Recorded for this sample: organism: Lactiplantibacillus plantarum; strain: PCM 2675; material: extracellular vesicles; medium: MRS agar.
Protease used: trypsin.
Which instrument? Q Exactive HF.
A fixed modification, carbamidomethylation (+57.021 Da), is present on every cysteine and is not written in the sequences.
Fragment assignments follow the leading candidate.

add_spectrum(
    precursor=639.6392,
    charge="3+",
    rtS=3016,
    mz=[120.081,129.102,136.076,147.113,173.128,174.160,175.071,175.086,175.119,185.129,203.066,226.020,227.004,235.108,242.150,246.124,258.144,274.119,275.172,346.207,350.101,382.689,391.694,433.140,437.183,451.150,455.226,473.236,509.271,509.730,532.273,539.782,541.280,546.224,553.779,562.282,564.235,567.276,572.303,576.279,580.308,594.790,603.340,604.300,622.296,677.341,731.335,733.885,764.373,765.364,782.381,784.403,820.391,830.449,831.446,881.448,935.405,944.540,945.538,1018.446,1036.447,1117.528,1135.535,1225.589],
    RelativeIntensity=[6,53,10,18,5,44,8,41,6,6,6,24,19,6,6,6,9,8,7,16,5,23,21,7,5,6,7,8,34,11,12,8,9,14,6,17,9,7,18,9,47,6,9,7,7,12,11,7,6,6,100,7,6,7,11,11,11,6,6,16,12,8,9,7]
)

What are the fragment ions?
y1-H2O = 129.102 | immonium Y = 136.076 | y1 = 147.113 | a2 = 175.071 | b2 = 203.066 | int(AY) = 235.108 | y2-NH3 = 258.144 | y2 = 275.172 | b3 = 350.101 | y6-H2O(2+) = 382.689 | y6(2+) = 391.694 | b4-H2O = 433.140 | b4 = 451.150 | b10-H2O(2+) = 509.730 | b5-H2O = 546.224 | b5 = 564.235 | y11-H2O(2+) = 604.300 | y12(2+) = 677.341 | y13(2+) = 733.885 | y6-H2O = 764.373 | y6-NH3 = 765.364 | y6 = 782.381 | y14(2+) = 784.403 | b8 = 820.391 | y7 = 881.448 | b9 = 935.405 | b10-H2O = 1018.446 | b10 = 1036.447 | b11-H2O = 1117.528 | b11 = 1135.535 | y11 = 1225.589

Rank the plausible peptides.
{"DSM(ox)TIKAGDTVWAYSQK": "very strong"}

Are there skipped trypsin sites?
1 found, after K6.